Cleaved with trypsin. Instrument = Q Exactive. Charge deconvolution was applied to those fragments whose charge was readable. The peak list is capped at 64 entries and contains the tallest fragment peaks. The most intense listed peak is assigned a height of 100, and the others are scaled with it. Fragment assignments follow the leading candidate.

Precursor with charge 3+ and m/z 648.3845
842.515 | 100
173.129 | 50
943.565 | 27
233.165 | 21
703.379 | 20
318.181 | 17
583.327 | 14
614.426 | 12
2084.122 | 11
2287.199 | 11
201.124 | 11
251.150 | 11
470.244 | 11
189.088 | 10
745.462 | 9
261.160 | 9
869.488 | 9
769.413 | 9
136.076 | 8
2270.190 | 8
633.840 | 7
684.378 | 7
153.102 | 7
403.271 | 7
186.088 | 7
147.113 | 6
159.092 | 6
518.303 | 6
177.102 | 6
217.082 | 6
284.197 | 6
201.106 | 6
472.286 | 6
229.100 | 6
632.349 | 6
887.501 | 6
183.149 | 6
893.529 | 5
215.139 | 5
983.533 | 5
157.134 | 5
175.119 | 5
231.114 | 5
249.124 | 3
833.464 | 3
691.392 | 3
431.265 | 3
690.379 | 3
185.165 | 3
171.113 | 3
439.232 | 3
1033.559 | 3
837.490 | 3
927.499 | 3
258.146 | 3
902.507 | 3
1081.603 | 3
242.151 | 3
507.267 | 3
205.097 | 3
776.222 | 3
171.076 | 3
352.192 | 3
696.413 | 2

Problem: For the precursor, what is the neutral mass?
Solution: Neutral mass: 1942.132 Da; formula: (m/z − 1.00728) × 3.

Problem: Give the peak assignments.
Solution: 147.11 -> y1 +K, 614.43 -> y5, 745.46 -> y6 +M, 842.52 -> y7 +P, 943.57 -> y8 +T, 472.29 -> y8++, 261.16 -> b2 +FL, 318.18 -> b3 +G, 431.27 -> b4 +L, 887.50 -> b10, 691.39 -> y14-H2O++, 869.49 -> b10-H2O, 233.17 -> a2, 403.27 -> a4, 186.09 -> int. AGG, 242.15 -> int. IAG, 284.20 -> int. LGL, 470.24 -> int. PMLQ, 583.33 -> int. PMLQI, 696.41 -> int. PMLQII

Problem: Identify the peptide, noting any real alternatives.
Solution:
#1 FLGLIAGGTGITPMLQIIK [almost certain, 99%]

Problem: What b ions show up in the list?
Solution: b2, b3, b4 and b10.